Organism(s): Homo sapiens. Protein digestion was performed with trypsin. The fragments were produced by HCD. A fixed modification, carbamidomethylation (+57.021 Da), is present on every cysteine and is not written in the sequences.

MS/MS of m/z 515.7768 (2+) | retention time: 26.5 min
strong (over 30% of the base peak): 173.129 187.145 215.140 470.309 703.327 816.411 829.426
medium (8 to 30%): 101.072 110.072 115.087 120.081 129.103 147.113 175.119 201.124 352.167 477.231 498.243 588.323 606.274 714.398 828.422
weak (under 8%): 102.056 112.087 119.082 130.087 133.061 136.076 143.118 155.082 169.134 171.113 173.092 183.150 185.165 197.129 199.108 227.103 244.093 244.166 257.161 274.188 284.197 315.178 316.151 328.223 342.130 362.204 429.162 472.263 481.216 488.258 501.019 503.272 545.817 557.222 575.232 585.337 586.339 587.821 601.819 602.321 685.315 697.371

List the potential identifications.
TLLPEDSQK
Posterior probability: 99%

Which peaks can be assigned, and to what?
101.072 imm. Q, 102.056 imm. E, 129.103 y1-H2O, 130.087 y1-NH3, 147.113 y1, 187.145 a2, 197.129 b2-H2O, 199.108 internal-PE-CO, 215.140 b2, 227.103 internal-PE, 257.161 y2-H2O, 328.223 b3, 342.130 internal-PED, 352.167 y6 2+, 362.204 y3, 429.162 internal-PEDS, 477.231 y4, 557.222 internal-PEDSQ, 606.274 y5, 685.315 y6-H2O, 703.327 y6, 816.411 y7

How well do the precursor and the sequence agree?
Referenced to the computed m/z of 515.7744, the error is +4.7 ppm.